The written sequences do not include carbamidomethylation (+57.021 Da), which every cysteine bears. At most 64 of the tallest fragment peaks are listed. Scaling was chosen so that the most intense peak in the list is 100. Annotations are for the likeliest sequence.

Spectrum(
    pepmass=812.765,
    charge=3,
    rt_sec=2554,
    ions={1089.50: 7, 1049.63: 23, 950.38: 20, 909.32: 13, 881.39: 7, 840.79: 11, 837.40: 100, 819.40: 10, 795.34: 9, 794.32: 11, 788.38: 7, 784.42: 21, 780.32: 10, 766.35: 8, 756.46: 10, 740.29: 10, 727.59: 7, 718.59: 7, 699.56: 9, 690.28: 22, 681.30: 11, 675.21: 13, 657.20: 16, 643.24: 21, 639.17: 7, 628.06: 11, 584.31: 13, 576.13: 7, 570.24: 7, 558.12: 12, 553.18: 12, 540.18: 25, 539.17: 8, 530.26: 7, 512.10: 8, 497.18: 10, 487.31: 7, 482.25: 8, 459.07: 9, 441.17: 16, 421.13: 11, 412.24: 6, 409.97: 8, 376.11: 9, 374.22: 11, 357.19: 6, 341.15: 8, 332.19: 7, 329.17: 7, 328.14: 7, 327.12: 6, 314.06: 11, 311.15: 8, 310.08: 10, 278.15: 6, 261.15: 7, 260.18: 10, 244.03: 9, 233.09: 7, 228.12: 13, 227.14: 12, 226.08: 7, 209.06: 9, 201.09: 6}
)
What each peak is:
ion	m/z
b13 2+	784.42
y6	643.24
b7	909.32
b4	584.31
y15 3+	553.18
b5	681.30
b14 2+	840.79
b3	421.13
y3	374.22
y7	756.46
y2	260.18
b6	780.32
b5 2+	341.15
y4	487.31
b12 2+	727.59
b19 2+	1089.50
a7	881.39
y3-NH3	357.19
Potential peptides:
1. YTRYPVEEGDKDNIIGVINIK - 99%
Modifications: none; Formula: C109H174N28O35; Monoisotopic mass: 2435.2696 Da; Matched intensity: 26%; From protein: UPF0053 protein YhdP (yhdP, O07585); Residues: 247-267

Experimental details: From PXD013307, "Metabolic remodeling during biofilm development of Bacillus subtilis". The sample was prepared from Bacillus subtilis subsp. subtilis NCIB 3610 = ATCC 6051 = DSM 10. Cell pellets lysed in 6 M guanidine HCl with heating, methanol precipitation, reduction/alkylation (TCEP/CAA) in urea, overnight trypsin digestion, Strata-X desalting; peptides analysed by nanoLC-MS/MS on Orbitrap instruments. Protein cleavage by trypsin. Fragmentation | HCD. Expect fragment mass errors of up to 0.5 m/z.